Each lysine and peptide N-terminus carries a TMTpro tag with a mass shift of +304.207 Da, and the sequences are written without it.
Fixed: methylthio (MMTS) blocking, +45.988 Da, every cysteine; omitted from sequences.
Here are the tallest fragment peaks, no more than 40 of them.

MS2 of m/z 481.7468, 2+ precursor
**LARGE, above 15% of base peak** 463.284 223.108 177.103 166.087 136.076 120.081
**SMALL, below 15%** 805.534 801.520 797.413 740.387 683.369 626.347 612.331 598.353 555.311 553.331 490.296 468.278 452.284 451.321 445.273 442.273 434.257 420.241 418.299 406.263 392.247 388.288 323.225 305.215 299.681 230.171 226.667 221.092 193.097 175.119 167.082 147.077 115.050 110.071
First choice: TGYGGGF
Estimated probability: 0.98
Other contenders: none
Molecular formula: C38[13C]7H64N8[15N]2O13 | Calculated monoisotopic mass: 961.4830 Da | Precursor mass error: -4.1 ppm | Share of listed intensity explained: 75% | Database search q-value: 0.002 | Source protein: Zinc finger Ran-binding domain-containing protein 2 (ZRANB2, O95218) | Organism: Homo sapiens | Observed mass: 961.479 Da | Peptide ends: one end was not made by the enzyme
Fragment ions: {"115.050": "int GG", "120.081": "imm F", "136.076": "imm Y", "166.087": "y1", "193.097": "int GY-CO", "221.092": "int GY", "223.108": "y2", "305.215": "cleaved tag", "406.263": "b1", "445.273": "b2-H2O", "463.284": "b2", "598.353": "a3", "626.347": "b3", "683.369": "b4", "740.387": "b5", "797.413": "b6"}

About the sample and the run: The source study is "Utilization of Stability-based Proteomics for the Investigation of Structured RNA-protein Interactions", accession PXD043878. The sample was taken from Homo sapiens. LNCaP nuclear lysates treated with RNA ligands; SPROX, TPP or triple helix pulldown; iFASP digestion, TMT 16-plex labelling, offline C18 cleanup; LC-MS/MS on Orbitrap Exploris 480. Experimental condition: strain: LNCaP; material: nuclear lysate. Cleaved with trypsin. Fragmentation was carried out by HCD, with Orbitrap Exploris 480 as the instrument.